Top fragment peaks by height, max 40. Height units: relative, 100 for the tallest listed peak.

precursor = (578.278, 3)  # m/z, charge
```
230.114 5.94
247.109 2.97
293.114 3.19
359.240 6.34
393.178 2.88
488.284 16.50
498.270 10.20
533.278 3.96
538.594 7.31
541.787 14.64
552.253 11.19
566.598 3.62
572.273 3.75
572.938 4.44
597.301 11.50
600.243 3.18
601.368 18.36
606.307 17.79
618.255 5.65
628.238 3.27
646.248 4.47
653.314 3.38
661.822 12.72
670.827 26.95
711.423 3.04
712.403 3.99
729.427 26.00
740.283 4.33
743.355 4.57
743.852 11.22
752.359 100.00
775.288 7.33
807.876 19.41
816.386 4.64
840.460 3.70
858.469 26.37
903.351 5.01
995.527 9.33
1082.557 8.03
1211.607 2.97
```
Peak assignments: b2 (230.114); YE internal (293.114); y3 (359.240); b3 (393.178); y4 (488.284); y8^2 (498.270); y9^2 (541.787); precursor-H2O^3 (572.273); y10-H2O^2 (597.301); y5 (601.368); y10^2 (606.307); y11-H2O^2 (661.822); y11^2 (670.827); y6-H2O (711.423); y6-NH3 (712.403); y6 (729.427); y12-H2O^2 (743.355); y12-NH3^2 (743.852); y12^2 (752.359); y13-NH3^2 (807.876); y13^2 (816.386); y7-H2O (840.460); y7 (858.469); y8 (995.527); y9 (1082.557); y10 (1211.607)
Candidate: TQYEESHEQIEALR
Certainty: firm, 99%
PTMs: none
Calculated monoisotopic mass: 1731.8064 Da
Matched intensity: 84%
Bonds covered: 11 of 13
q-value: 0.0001
Precursor neutral mass: 1731.812 Da

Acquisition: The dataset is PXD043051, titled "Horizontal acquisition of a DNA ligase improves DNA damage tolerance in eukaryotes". The sample was prepared from Adineta vaga. Sample details: material: whole animal soluble protein extract. Digestion of the proteins employed trypsin. Run on timsTOF Pro.